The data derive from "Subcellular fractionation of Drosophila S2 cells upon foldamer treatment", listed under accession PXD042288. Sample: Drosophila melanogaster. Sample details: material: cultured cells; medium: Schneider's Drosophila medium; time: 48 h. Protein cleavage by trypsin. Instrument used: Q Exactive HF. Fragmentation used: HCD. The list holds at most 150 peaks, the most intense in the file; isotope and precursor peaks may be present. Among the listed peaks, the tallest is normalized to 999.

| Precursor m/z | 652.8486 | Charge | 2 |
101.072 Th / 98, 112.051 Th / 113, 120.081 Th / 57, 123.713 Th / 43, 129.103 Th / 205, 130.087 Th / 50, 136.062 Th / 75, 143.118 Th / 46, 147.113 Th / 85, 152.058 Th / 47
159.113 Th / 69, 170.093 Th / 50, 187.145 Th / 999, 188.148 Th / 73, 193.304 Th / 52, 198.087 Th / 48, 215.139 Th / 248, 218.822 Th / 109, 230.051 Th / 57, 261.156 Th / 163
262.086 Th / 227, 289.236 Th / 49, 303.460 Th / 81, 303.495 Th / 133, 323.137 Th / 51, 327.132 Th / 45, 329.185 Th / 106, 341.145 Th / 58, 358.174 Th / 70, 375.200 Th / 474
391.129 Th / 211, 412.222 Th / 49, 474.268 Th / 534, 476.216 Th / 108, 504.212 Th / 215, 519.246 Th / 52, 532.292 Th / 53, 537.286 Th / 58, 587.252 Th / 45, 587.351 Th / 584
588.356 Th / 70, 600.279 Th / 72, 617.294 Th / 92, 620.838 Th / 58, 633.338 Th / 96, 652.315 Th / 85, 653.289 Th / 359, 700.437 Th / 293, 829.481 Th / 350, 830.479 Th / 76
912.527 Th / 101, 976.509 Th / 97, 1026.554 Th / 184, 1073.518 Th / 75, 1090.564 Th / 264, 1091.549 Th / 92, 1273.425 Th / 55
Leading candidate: TLNM[Oxidation]EIIVNNK
Chance of being right: 0.99
Modified residues: oxidation on M4
Theoretical neutral mass: 1303.6806 Da
Mass error: +1.6 ppm
Bond coverage: 9 of 10
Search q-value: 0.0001
Measured neutral mass: 1303.683 Da
Assigned peaks: 187.15 is a2, 587.35 is y5, 474.27 is y4, 375.20 is y3, 829.48 is y7, 700.44 is y6, 1090.56 is y9, 215.14 is b2, 262.09 is internal NM[Oxidation], 504.21 is internal LNM[Oxidation]E, 391.13 is internal NM[Oxidation]E, 129.10 is y1-H2O, 1026.55 is y9-CH4SO, 261.16 is y2, 476.22 is b4, 329.19 is b3, 976.51 is y8, 147.11 is y1, 830.48 is y7 M+1, 188.15 is a2 M+1, 358.17 is y3-NH3, 588.36 is y5 M+1, 130.09 is y1-NH3, 412.22 is b4-CH4SO, 587.25 is b5-H2O